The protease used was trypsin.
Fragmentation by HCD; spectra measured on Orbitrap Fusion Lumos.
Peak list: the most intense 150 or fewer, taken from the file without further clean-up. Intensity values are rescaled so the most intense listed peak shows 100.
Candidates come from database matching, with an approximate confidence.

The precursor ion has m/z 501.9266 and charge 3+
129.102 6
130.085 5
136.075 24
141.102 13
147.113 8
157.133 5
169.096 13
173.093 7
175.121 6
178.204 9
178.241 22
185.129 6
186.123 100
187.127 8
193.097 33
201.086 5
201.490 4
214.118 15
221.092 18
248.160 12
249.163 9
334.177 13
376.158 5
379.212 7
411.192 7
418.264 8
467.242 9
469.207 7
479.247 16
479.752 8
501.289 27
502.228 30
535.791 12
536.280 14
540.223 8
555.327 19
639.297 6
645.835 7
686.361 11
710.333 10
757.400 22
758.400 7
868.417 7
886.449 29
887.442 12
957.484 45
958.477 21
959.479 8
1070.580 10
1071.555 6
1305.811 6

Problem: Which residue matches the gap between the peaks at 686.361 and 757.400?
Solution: The interval measures 71.039 and matches alanine (A), residue mass 71.037.

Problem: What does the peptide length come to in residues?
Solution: The peptide is 14 residues long.

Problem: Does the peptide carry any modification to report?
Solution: No modifications to list.

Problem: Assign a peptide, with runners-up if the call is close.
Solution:
1. NVGYLAEAMHAVTK, probability 99%

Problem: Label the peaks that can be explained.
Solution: 147.113 is y(1) +K, 248.160 is y(2) +T, 418.264 is y(4) +AV, 555.327 is y(5) +H, 686.361 is y(6) +M, 757.400 is y(7) +A, 379.212 is y(7)^2+, 886.449 is y(8) +E, 957.484 is y(9) +A, 479.247 is y(9)^2+, 1070.580 is y(10) +L, 535.791 is y(10)^2+, 645.835 is y(12)^2+ +GY, 214.118 is b(2) +NV, 129.102 is y(1)-18, 130.085 is y(1)-17, 186.123 is a(2), 157.133 is internal LA-28, 173.093 is internal AE-28, 185.129 is internal LA, 193.097 is internal GY-28, 201.086 is internal AE, 221.092 is internal GY, 334.177 is internal GYL, 136.075 is imm. Y, 187.127 is a(2) M+1, 479.752 is y(9)^2+ M+1, 758.400 is y(7) M+1

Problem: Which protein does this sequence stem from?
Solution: Uncharacterized protein (I4F81_004510, A0ACC3BWH6, Pyropia yezoensis), residues 609 to 622.

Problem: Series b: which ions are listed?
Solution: b2.

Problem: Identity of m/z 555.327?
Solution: m/z 555.327 is assigned as y(5), that is, the last 5 residues (HAVTK), charge 1+.